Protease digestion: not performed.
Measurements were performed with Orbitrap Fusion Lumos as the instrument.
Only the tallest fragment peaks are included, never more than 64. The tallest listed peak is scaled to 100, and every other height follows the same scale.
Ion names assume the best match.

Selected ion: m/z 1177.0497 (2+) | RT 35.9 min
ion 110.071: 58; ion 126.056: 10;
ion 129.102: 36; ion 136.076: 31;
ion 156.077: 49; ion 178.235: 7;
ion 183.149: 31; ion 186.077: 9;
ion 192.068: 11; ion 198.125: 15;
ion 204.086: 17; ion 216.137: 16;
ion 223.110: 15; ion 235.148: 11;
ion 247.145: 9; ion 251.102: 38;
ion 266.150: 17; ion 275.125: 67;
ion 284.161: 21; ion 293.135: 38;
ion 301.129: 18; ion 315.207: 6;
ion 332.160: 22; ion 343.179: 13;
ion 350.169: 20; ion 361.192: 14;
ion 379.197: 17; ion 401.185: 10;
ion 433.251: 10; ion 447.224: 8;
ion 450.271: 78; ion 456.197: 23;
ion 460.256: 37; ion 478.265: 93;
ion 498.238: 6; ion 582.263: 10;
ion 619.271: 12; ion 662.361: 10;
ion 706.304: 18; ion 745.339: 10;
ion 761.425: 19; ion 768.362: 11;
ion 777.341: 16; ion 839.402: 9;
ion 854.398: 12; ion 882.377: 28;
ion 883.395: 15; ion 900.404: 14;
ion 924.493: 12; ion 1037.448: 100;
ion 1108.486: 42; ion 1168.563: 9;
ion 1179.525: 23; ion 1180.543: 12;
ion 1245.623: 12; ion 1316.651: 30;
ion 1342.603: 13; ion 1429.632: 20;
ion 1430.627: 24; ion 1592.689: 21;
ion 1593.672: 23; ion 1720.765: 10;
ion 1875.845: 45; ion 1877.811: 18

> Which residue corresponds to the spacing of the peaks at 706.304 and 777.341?
Here the gap is 71.037, a match for alanine (A) with its residue mass of 71.037.

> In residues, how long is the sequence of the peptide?
A total of 20 residues.

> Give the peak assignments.
* 156.077 = y(1)
* 293.135 = y(2)
* 456.197 = y(3)
* 619.271 = y(4)
* 706.304 = y(5)
* 777.341 = y(6)
* 1037.448 = y(8)
* 1108.486 = y(9)
* 1179.525 = y(10)
* 1342.603 = y(11)
* 1429.632 = y(12)
* 1592.689 = y(13)
* 1875.845 = y(16)
* 216.137 = b(2)
* 379.197 = b(3)
* 478.265 = b(4)
* 662.361 = b(6)
* 761.425 = b(7)
* 924.493 = b(8)
* 1245.623 = b(11)
* 1316.651 = b(12)
* 275.125 = y(2)-18
* 198.125 = b(2)-18
* 361.192 = b(3)-18
* 460.256 = b(4)-18
* 450.271 = a(4)
* 1168.563 = prec-17^2
* 223.110 = int(SY-28)
* 251.102 = int(SY)
* 266.150 = int(VPS-18)
* 284.161 = int(VPS)
* 301.129 = int(YH)
* 332.160 = int(APY)
* 447.224 = int(SYVP)
* 582.263 = int(PYASY)
* 110.071 = H immonium
* 136.076 = Y immonium
* 1430.627 = y(12) 13C

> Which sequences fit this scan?
KSYVPSVYSYAAPYASYYHH
P(correct): 99%

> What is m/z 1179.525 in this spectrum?
At m/z 1179.525: y(10), corresponding to the last 10 residues (AAPYASYYHH), charge 1+.

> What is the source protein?
Cuticle protein 12.5-like (LOC103511709, A0A1S3D5E8), residues 136 to 155.

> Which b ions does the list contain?
b2, b3, b4, b6, b7, b8, b11 and b12.